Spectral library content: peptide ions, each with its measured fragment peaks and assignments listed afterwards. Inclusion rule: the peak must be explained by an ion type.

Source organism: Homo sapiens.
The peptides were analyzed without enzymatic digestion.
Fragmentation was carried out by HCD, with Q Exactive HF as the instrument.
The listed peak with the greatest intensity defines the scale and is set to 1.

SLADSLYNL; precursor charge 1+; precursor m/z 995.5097
201.124, 1.00 [b2] | 456.211, 0.80 [b5-H2O] | 86.097, 0.71 [immonium L/I] | 387.189, 0.68 [b4] | 369.178, 0.56 [b4-H2O] | 569.295, 0.55 [b6-H2O] | 173.129, 0.55 [a2] | 136.076, 0.50 [immonium Y] | 298.141, 0.49 [DSL-H2O internal] | 474.222, 0.46 [b5]
587.306, 0.39 [b6] | 272.162, 0.37 [b3] | 246.146, 0.36 [y2] | 278.115, 0.34 [YN internal] | 316.152, 0.32 [DSL internal] | 274.104, 0.32 [ADS internal] | 559.311, 0.28 [a6] | 256.093, 0.28 [ADS-H2O internal] | 364.188, 0.27 [SLY internal] | 479.216, 0.24 [DSLY internal]
346.178, 0.23 [SLY-H2O internal] | 300.156, 0.23 [LAD internal] | 409.209, 0.20 [y3] | 203.067, 0.17 [DS internal] | 277.156, 0.15 [LY internal] | 732.361, 0.13 [b7-H2O] | 359.193, 0.13 [a4] | 187.072, 0.12 [AD internal]
Match confidence: 99%